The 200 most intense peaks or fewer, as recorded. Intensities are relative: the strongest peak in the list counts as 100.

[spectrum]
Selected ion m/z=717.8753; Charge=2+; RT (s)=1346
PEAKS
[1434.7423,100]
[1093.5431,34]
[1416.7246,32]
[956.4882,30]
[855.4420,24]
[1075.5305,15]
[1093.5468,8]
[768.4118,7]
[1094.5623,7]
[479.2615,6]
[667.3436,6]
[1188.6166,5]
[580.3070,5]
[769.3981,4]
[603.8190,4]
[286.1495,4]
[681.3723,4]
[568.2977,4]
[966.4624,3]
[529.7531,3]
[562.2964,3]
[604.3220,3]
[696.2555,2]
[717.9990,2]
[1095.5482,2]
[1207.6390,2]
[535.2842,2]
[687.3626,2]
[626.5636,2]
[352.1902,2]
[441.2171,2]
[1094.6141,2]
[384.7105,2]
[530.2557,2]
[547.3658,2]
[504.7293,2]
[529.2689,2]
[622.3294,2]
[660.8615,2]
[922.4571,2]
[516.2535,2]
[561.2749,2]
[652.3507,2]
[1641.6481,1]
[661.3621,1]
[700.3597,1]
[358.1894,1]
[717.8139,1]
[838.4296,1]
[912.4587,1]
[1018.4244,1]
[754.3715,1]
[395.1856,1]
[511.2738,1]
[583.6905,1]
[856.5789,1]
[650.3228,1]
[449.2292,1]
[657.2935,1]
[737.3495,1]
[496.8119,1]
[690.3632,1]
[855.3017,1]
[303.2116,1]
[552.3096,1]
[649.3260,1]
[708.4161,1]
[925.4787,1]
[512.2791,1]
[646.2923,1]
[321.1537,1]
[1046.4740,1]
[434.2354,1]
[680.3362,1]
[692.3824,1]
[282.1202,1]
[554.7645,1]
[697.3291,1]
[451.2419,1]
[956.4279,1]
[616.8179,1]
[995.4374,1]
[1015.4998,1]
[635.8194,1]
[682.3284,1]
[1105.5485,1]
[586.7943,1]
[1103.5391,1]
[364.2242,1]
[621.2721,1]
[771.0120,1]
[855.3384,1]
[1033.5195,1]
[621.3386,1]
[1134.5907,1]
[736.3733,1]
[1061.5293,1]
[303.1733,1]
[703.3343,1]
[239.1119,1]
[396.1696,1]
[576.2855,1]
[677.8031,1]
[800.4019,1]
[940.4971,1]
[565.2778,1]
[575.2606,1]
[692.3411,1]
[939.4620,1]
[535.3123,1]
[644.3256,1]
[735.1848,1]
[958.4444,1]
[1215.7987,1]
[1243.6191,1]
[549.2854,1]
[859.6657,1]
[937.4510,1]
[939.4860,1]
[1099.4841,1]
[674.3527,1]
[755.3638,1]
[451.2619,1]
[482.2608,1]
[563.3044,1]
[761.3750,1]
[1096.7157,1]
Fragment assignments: 286.1495 is y2-NH3 | 303.1733 is y2 | 384.7105 is y7^2+ | 434.2354 is b8^2+ | 479.2615 is b4 | 511.2738 is y4 | 552.3096 is a5 | 562.2964 is b5-H2O | 563.3044 is b5-H2O 13C | 568.2977 is y5 | 580.3070 is b5 | 603.8190 is y11^2+ | 604.3220 is y11^2+ 13C | 649.3260 is b6-H2O | 667.3436 is b6 | 681.3723 is y6 | 736.3733 is b7-H2O | 754.3715 is b7 | 768.4118 is y7 | 855.4420 is y8 | 939.4620 is y9-NH3 | 956.4882 is y9 | 1061.5293 is b10 | 1075.5305 is y10-H2O | 1093.5468 is y10 | 1188.6166 is y11-H2O | 1243.6191 is b12-NH3 | 1434.7423 is p
Proposed peptide: DLIHTSSLGHAQR
Reliability: almost certain, 99%
Modifications: none | Molecular formula: C60H99N21O20 | Theoretical neutral mass: 1433.7375 Da | Cleavages seen: 10 of 12 | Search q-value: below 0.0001 | Measured neutral mass: 1433.736 Da | Order not shown by the fragments: D1-L2, Q12-R13

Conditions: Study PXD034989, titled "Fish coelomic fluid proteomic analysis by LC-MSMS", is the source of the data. For digestion, trypsin was used. Measured on timsTOF Pro.